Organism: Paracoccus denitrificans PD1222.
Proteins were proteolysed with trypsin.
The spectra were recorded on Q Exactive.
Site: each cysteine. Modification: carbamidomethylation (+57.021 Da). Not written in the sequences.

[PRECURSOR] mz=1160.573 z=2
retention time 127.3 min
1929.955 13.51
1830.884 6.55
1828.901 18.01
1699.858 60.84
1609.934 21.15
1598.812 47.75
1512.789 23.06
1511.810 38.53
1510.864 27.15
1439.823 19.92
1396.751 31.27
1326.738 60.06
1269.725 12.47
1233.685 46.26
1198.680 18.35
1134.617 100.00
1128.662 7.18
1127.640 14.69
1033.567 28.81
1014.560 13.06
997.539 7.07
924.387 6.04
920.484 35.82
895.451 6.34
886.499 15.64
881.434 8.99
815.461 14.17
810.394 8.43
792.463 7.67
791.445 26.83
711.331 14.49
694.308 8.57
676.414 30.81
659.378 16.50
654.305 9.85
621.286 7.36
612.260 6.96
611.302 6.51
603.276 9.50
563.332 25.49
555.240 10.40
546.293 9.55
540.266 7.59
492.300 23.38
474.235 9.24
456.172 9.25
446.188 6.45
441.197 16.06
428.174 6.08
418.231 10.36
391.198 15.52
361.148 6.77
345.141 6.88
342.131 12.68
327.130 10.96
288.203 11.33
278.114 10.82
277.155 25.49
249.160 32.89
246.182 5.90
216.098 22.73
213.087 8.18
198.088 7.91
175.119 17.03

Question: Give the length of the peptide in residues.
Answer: It has 20 residues.

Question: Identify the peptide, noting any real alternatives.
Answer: LYNTETSDYVTLEDIAGFIR [99%]

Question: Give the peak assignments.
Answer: {"175.119": "y1", "288.203": "y2", "563.332": "y5", "676.414": "y6", "791.445": "y7", "920.484": "y8", "1033.567": "y9", "1134.617": "y10", "1233.685": "y11", "1396.751": "y12", "1598.812": "y14", "1699.858": "y15", "1828.901": "y16", "1929.955": "y17", "277.155": "b2", "391.198": "b3", "621.286": "b5", "924.387": "b8", "474.235": "b4-H2O", "603.276": "b5-H2O", "249.160": "a2", "198.088": "int(NT-H2O)", "216.098": "int(NT)", "278.114": "int(YN)", "327.130": "int(NTE-H2O)", "345.141": "int(NTE)", "446.188": "int(NTET)"}

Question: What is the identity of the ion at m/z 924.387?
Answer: At m/z 924.387 the ion is b8, which denotes the first 8 residues (LYNTETSD), charge 1+.

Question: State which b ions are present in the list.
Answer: b2, b3, b5 and b8.

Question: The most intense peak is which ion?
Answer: At m/z 1134.617: y10, corresponding to the last 10 residues (TLEDIAGFIR), charge 1+.